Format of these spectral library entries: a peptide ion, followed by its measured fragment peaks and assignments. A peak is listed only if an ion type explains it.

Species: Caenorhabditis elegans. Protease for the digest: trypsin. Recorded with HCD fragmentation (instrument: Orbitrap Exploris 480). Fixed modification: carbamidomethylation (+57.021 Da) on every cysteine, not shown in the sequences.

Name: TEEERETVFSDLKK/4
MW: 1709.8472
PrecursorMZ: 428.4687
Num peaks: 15
120.080 821 immonium F
129.102 652 y(1)-18
130.086 396 y(1)-17
147.112 999 y(1)
203.102 218 a(2)
213.088 123 b(2)-18
231.097 109 b(2)
275.206 113 y(2)
295.679 96 y(5)^2
356.191 75 y(9)^3
369.214 135 y(6)^2
388.288 79 y(3)
503.317 346 y(4)
590.346 251 y(5)
737.414 254 y(6)
Assignment confidence: high, 99%

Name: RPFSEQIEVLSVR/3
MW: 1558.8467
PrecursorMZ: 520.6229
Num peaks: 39
120.080 305 immonium F
157.109 33 y(1)-18
175.118 174 y(1)
183.112 41 int LS-18
185.164 56 int VL-28
187.107 58 int SV
201.123 47 int LS
213.160 39 int VL
215.138 43 int IE-28
235.107 248 int FS
243.132 77 int IE
254.161 145 b(2)
257.159 37 y(2)-17
274.186 96 y(2)
309.155 62 b(5)^2
344.192 58 y(3)-17
361.217 437 y(3)
373.183 179 b(6)^2
401.227 118 b(3)
429.727 95 b(7)^2
463.273 37 y(8)-18^2
470.251 54 b(4)-18
474.301 671 y(4)
488.261 117 b(4)
494.245 59 b(8)^2
573.369 720 y(5)
589.304 39 a(5)
617.301 444 b(5)
684.405 150 y(6)-18
702.411 914 y(6)
717.364 119 a(6)
745.359 999 b(6)
815.494 247 y(7)
830.452 121 a(7)
841.423 43 b(7)-17
858.441 202 b(7)
970.453 56 b(8)-17
987.486 256 b(8)
1086.561 43 b(9)
Assignment confidence: high, 99%

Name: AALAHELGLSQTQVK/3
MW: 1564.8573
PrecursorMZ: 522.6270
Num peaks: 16
129.102 967 y(1)-18
130.086 347 y(1)-17
143.081 604 b(2)
147.112 634 y(1)
297.155 266 b(6)^2
475.285 552 y(4)
586.323 244 y(5)-17
593.304 265 b(6)
603.344 379 y(5)
620.339 246 y(11)^2
690.373 999 y(6)
706.379 220 b(7)
712.395 261 y(13)^2
763.410 830 b(8)
973.555 203 y(9)
1102.603 304 y(10)
Assignment confidence: high, 99%

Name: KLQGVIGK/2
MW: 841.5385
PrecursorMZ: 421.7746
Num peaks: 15
129.102 999 y(1)-18
130.086 240 y(1)-17
147.112 507 y(1)
186.123 105 y(2)-18
204.133 448 y(2)
317.215 158 y(3)
413.258 111 p-17^2
473.306 86 y(5)
526.336 83 b(5)
584.339 124 y(6)-17
601.360 241 y(6)
639.417 69 b(6)
696.439 43 b(7)
697.428 45 y(7)-17
714.441 355 y(7)
Assignment confidence: high, 99%